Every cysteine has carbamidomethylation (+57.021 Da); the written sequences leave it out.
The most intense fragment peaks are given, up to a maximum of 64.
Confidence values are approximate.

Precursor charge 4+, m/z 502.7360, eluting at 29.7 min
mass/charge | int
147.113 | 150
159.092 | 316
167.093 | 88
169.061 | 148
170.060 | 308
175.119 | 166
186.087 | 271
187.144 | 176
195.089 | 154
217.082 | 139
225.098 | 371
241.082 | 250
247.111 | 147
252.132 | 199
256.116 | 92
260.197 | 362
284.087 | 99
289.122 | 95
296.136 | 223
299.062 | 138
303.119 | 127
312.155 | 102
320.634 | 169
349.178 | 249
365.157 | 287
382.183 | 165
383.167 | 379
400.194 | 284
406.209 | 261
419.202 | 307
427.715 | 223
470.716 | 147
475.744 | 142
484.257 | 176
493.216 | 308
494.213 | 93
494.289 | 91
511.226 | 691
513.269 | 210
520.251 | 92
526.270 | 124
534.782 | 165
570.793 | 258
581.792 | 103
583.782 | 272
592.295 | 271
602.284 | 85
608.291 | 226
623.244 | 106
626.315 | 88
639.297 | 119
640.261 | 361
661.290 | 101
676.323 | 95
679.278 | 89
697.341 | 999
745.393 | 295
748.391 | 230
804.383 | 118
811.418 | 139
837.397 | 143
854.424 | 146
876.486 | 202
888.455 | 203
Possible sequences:
1) HSASQEGQDTIR(+0.98)GHPGSSR | strong, 90%
Modified residues: citrullination on R12
Precursor mass error: -0.3 ppm
Share of listed intensity explained: 55%
Bond coverage: 13 of 18
Protein: Filaggrin (FLG, P20930)
Organism: Homo sapiens
Neutral mass: 2006.915 Da
Stretches of unproven order: H1-S2, G7-Q8, G13-H14, G16-S18
Identified fragments:
- 175.119: y1
- 406.209: y4
- 252.132: y5^2+
- 697.341: y7
- 854.424: y8
- 427.715: y8^2+
- 484.257: y9^2+
- 534.782: y10^2+
- 592.295: y11^2+
- 225.098: b2
- 296.136: b3
- 383.167: b4
- 511.226: b5
- 256.116: b5^2+
- 320.634: b6^2+
- 837.397: y8-NH3
- 419.202: y8-NH3^2+
- 475.744: y9-NH3^2+
- 526.270: y10-NH3^2+
- 583.782: y11-NH3^2+
- 676.323: y13-NH3^2+
- 804.383: y15-H2O^2+
- 365.157: b4-H2O
- 493.216: b5-H2O
- 247.111: b5-H2O^2+
- 623.244: b6-NH3
- 679.278: b7-H2O
- 167.093: internal GH-CO
- 186.087: internal GQ
- 195.089: internal GH
- 217.082: internal DT

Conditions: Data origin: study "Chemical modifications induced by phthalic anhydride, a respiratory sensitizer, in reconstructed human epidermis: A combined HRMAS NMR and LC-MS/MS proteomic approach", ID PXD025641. Species sampled: Homo sapiens. Sample details: material: reconstructed human epidermis. Digest: trypsin. The instrument used was Q Exactive HF.